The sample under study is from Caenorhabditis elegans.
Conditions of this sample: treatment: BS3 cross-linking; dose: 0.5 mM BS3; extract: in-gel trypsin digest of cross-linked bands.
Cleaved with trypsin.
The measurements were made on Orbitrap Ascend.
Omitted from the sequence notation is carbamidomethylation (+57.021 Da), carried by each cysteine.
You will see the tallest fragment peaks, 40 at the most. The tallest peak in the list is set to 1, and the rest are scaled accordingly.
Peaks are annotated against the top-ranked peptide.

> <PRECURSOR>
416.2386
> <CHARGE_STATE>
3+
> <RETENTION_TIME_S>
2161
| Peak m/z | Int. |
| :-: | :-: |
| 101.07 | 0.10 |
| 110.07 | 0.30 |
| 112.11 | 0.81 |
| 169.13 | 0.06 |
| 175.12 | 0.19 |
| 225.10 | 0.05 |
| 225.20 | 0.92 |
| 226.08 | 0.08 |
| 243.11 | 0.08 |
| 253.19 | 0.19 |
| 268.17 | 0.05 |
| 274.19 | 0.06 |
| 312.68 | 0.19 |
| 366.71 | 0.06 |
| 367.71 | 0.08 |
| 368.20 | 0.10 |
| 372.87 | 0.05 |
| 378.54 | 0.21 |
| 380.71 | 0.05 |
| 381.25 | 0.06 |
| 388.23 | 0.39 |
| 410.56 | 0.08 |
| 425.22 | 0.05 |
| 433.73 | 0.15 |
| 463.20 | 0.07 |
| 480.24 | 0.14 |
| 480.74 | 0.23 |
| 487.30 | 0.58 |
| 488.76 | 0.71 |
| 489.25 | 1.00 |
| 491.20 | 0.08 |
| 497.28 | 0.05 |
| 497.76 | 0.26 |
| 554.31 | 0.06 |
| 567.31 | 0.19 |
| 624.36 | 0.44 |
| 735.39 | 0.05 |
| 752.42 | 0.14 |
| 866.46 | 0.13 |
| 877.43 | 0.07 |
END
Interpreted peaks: 175.12 y1 +R, 274.19 y2 +V, 388.23 y3 +N, 487.30 y4 +V, 624.36 y5 +H, 312.68 y5^2+, 752.42 y6 +Q, 866.46 y7 +N, 433.73 y7^2+, 497.76 y8^2+ +Q, 554.31 y9^2+ +L, 253.19 b2 +[Delta:H(2)C(2)]-LL, 381.25 b3 +Q, 380.71 b6^2+ +NQH, 735.39 y6-17, 368.20 y6-17^2+, 425.22 y7-17^2+, 489.25 y8-17^2+, 112.11 a1, 225.20 a2, 410.56 precursor-17^3+, 243.11 internal QN, 101.07 immonium Q, 110.07 immonium H
Top hit: [Delta:H(2)C(2)]-LLQNQHVNVR
ID confidence: 0.80
Alternative assignments: something else (0.20)
Precursor neutral mass: 1245.694 Da